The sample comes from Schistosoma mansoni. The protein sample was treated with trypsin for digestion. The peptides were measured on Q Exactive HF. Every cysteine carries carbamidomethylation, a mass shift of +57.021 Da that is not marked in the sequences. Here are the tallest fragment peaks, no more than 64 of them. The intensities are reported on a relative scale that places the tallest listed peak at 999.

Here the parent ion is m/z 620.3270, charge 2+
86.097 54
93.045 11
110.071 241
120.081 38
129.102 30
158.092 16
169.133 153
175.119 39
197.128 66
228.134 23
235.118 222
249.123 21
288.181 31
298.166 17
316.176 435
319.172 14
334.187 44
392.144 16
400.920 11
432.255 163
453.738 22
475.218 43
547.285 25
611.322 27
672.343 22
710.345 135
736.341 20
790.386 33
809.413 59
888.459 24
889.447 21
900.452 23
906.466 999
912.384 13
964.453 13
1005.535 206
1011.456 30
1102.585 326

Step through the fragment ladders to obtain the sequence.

The uncharged mass of the precursor at m/z 620.3270 (2+) is 1238.639 Da.

Reading the y ions from the C-terminus, with water plus a proton (19.018) as the start:
y1 175.119: +156.101 = R
y3 319.172: +144.053 = possibly G + S
y4 432.255: +113.083 = L/I
y5 547.285: +115.030 = D
y6 710.345: +163.060 = Y
y7 809.413: +99.068 = V
y8 906.466: +97.053 = P
y9 1005.535: +99.069 = V
y10 1102.585: +97.050 = P
Remainder from the last y ion to MH+: 137.06 = H

The b series goes from the N-terminus, and its starting value is a proton (1.007):
b2 235.118: +234.111 = possibly A + Y, or F + S, or H + P
b3 334.187: +99.069 = V

Reading, N- to C-terminus: HPVPVYDL(144.053 Da)R (unresolved stretches are given as masses). Each L may be isoleucine.

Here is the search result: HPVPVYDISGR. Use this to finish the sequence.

Gap 144.053 -> SG (144.053)
Peptide mass: 1238.641 Da (calculated).

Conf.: secure, 99%
Assigned peaks: 86.097 -> Imm-L/I, 110.071 -> Imm-H, 158.092 -> y1-NH3, 169.133 -> internal-PV-CO, 175.119 -> y1, 197.128 -> internal-PV, 235.118 -> b2, 316.176 -> b3-H2O, 319.172 -> y3, 334.187 -> b3, 432.255 -> y4, 453.738 -> y8^2, 475.218 -> internal-PVYD, 547.285 -> y5, 611.322 -> p-H2O^2, 710.345 -> y6, 790.386 -> b7-H2O, 809.413 -> y7, 888.459 -> y8-H2O, 889.447 -> y8-NH3, 906.466 -> y8, 1005.535 -> y9, 1102.585 -> y10